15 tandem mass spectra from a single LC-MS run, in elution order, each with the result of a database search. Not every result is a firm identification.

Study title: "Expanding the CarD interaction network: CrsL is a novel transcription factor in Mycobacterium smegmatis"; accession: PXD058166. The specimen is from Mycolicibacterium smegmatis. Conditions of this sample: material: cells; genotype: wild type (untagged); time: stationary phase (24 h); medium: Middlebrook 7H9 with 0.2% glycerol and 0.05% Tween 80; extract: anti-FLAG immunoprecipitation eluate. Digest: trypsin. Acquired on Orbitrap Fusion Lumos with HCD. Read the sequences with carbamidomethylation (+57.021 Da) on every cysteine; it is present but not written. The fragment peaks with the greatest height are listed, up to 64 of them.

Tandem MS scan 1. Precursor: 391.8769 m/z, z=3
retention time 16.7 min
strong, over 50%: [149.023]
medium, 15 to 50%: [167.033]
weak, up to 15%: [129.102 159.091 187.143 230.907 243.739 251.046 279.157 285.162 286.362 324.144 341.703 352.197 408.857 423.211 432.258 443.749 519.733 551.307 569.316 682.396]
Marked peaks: 682.396 y5, 341.703 y5^2, 443.749 y7^2, 129.102 y1-H2O, 159.091 Imm-W
Likeliest peptide: WTGFHRLEK (0.90)
Formula: C55H80N16O13
Bonds covered: 2 of 8
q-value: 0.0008
Protein's organism: Mycolicibacterium smegmatis

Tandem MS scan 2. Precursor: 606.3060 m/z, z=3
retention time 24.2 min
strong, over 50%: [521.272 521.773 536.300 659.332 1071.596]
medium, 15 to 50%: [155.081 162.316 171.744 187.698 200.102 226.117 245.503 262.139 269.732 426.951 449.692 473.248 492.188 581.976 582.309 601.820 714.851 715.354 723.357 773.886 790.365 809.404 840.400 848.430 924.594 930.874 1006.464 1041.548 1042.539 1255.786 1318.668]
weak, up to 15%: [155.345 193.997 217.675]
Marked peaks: 1071.596 y10, 536.300 y10^2, 601.820 y11^2, 659.332 y12^2, 723.357 y13^2, 773.886 y14^2, 809.404 y15^2, 200.102 b3, 714.851 y13-NH3^2, 226.117 int PAG, 715.354 y13-NH3^2 M+1
Likeliest peptide: AGAATQDMPVPRPAGYSK (0.90)
Formula: C78H125N23O25S
Bonds covered: 6 of 17
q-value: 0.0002
Protein's organism: Mycolicibacterium smegmatis

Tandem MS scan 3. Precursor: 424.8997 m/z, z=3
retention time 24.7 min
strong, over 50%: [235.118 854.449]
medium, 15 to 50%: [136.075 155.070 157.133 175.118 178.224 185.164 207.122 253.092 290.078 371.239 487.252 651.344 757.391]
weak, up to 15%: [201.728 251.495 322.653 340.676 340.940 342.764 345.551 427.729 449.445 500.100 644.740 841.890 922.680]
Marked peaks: 175.118 y1, 371.239 y3, 757.391 y6, 854.449 y7, 427.729 y7^2, 487.252 y8-H2O^2, 157.133 a2
Likeliest peptide: LAPHPWAEPVR (0.90)
Formula: C60H89N17O14
Bonds covered: 4 of 10
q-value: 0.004
Protein's organism: Mycolicibacterium smegmatis

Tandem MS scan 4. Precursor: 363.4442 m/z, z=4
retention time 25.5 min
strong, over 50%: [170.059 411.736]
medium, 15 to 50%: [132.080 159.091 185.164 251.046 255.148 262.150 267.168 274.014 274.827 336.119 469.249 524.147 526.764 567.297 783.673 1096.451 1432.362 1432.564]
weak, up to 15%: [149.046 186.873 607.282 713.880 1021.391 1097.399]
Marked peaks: 262.150 y2, 567.297 y5, 411.736 y7^2, 274.827 y7^3, 469.249 y8^2, 526.764 y9^2, 159.091 Imm-W
Likeliest peptide: WLVDDVRPAHSR (0.90)
Formula: C64H99N21O18
Bonds covered: 5 of 11
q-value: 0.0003
Protein's organism: Mycolicibacterium smegmatis

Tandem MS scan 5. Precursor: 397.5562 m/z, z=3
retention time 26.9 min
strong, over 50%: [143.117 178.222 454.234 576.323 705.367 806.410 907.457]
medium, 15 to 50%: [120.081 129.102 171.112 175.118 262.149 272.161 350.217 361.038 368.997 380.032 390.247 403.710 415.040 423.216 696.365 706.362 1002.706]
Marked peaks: 175.118 y1, 262.149 y2, 390.247 y3, 576.323 y4, 705.367 y5, 806.410 y6, 403.710 y6^2, 907.457 y7, 454.234 y7^2, 171.112 b2, 143.117 a2, 272.161 int GIT
Likeliest peptide: LGITTEWKSR (0.99)
Formula: C53H87N15O16
Bonds covered: 8 of 9
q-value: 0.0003
Protein's organism: Mycolicibacterium smegmatis

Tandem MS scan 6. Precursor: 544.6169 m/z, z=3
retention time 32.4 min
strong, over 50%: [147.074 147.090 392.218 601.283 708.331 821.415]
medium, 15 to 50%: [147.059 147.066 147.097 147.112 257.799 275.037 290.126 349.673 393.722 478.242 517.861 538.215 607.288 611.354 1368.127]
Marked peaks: 478.242 y4, 607.288 y5, 708.331 y6, 821.415 y7, 601.283 b5, 349.673 b6^2
Likeliest peptide: AMQRNPLLTEAMTR (0.90)
Formula: C67H118N22O21S2
Bonds covered: 6 of 13
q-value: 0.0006
Protein's organism: Mycolicibacterium smegmatis

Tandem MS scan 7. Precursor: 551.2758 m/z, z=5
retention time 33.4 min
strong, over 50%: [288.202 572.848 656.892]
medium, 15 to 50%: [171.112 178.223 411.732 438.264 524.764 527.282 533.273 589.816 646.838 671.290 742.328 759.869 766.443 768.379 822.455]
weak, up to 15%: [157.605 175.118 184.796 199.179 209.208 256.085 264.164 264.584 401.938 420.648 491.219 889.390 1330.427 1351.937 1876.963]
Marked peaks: 175.118 y1, 288.202 y2, 822.455 y7, 411.732 y7^2, 533.273 y9^2, 589.816 y10^2, 646.838 y11^2, 768.379 y13^2, 171.112 b2, 524.764 y9-NH3^2, 759.869 y13-NH3^2
Likeliest peptide: GLMTTIHAYTQDQNLQDGPHKDLR (0.90)
Formula: C117H186N36O39S
Bonds covered: 8 of 23
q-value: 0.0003
Protein's organism: Mycolicibacterium smegmatis

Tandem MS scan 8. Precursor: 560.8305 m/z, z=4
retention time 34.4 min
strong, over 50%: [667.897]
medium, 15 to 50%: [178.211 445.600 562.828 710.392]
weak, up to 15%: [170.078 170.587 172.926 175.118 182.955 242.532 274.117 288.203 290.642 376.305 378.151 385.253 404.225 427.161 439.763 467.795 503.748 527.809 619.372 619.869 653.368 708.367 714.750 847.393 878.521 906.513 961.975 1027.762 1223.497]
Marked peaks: 175.118 y1, 288.203 y2, 562.828 y10^2, 619.372 y11^2, 667.897 y12^2, 445.600 y12^3, 653.368 b7, 710.392 b8, 404.225 b9^2, 906.513 b10, 878.521 a10, 619.869 y11^2 M+1
Likeliest peptide: VGARPATGPVPLALAQRPAELR (0.90)
Formula: C99H170N32O27
Bonds covered: 8 of 21
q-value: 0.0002

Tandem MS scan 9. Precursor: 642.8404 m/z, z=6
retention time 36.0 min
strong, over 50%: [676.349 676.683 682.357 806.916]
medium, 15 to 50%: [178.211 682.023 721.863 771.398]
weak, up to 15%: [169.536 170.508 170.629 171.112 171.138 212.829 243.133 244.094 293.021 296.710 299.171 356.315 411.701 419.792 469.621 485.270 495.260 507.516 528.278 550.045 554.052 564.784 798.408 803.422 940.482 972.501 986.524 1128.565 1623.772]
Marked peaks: 803.422 y8, 940.482 y9, 1128.565 y11, 564.784 y11^2, 721.863 y14^2, 771.398 y15^2, 806.916 y16^2, 495.260 b9^2, 682.023 b18^3, 798.408 y16-NH3^2, 171.112 int VA, 243.133 int IE, 244.094 int EN, 299.171 int NAL, 485.270 int KIEN, 682.357 b18^3 M+1
Likeliest peptide: QGKPVEHVNPPQTFKIENPVAVVNTTSHSEAANALK (0.60)

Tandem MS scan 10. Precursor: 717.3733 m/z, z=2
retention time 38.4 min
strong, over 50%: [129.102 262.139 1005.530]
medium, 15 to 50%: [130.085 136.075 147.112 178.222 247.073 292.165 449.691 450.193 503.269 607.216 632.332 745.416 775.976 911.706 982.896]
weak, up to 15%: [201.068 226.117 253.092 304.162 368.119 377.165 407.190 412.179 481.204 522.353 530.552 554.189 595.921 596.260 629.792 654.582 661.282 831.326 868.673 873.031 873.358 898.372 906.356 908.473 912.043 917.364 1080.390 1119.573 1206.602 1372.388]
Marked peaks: 304.162 y2, 632.332 y5, 745.416 y6, 908.473 y7, 1005.530 y8, 503.269 y8^2, 1119.573 y9, 1206.602 y10, 412.179 b5-NH3, 136.075 Imm-Y
Likeliest peptide: AGVSNPYLSQIER (0.99)
Formula: C62H100N18O21
Bonds covered: 7 of 12
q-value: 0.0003
Protein's organism: Mycolicibacterium smegmatis

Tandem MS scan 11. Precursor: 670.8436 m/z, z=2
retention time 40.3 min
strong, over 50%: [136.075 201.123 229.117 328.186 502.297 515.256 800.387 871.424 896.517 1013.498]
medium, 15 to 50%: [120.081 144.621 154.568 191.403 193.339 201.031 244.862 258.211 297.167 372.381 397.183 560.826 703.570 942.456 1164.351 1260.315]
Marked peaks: 515.256 y4, 800.387 y7, 871.424 y8, 942.456 y9, 1013.498 y10, 229.117 b2, 328.186 b3, 201.123 a2
Likeliest peptide: DIVAAAGLDPENR (0.99)
Formula: C56H93N17O21
Bonds covered: 6 of 12
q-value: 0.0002
Protein's organism: Mycolicibacterium smegmatis

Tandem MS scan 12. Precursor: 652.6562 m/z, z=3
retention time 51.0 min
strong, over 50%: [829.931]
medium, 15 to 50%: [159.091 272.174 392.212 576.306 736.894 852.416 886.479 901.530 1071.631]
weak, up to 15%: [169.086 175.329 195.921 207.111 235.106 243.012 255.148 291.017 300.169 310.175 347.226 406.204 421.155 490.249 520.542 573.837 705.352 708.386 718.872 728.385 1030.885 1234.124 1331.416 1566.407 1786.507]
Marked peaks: 406.204 y4, 576.306 y6, 705.352 y7, 852.416 y8, 718.872 y13^2, 421.155 b3
Likeliest peptide: M(+15.99)CLVLDKDIFEGISSGR (0.90)
Formula: C83H138N22O28S2
Bonds covered: 6 of 16
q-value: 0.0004
Protein's organism: Mycolicibacterium smegmatis

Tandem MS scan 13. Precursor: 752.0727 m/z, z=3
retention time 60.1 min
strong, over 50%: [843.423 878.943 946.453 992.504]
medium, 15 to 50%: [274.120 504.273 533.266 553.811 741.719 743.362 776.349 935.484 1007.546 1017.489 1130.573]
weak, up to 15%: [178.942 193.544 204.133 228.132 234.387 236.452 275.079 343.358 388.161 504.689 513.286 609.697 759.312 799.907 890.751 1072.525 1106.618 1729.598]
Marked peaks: 204.133 y2, 533.266 y6, 776.349 y8, 946.453 y10, 1017.489 y11, 1130.573 y12, 1007.546 b11-H2O, 1106.618 b12-H2O
Likeliest peptide: LAQAGAELGLTVIAGINESAGNGK (0.90)
Formula: C96H164N28O34
Bonds covered: 6 of 23
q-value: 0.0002
Protein's organism: Mycolicibacterium smegmatis

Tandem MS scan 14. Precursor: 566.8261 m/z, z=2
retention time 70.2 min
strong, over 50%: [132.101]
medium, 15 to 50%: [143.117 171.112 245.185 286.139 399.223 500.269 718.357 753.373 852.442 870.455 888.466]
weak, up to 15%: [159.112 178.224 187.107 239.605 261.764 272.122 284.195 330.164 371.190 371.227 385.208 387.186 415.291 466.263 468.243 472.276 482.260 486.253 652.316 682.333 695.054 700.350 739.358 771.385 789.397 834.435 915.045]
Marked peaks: 132.101 y1, 245.185 y2, 415.291 y4, 187.107 b2, 718.357 b7, 888.466 b9, 284.195 y3-H2O, 371.190 b4-H2O, 700.350 b7-H2O, 870.455 b9-H2O, 159.112 a2, 286.139 int DLG, 330.164 int LTD, 387.186 int TDLG, 399.223 int DLGL
Likeliest peptide: VSTTLTDLGLL (0.90)
Formula: C50H89N11O18
Bonds covered: 4 of 10
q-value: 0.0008

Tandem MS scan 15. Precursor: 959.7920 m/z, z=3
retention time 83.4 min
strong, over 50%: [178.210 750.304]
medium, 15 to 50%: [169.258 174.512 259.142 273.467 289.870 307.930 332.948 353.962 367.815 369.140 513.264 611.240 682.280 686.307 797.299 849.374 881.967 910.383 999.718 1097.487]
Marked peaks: 750.304 y6, 849.374 y7, 1097.487 y9, 369.140 b4, 611.240 b6, 682.280 b7, 797.299 b8, 910.383 b9, 686.307 y6-CH4SO
Likeliest peptide: (-17.03)-QAADQNADLVVLPEYAVFTVPTM(+15.99)DDR (0.90)
Formula: C126H193N31O44S
Bonds covered: 8 of 25
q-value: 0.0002
Protein's organism: Mycolicibacterium smegmatis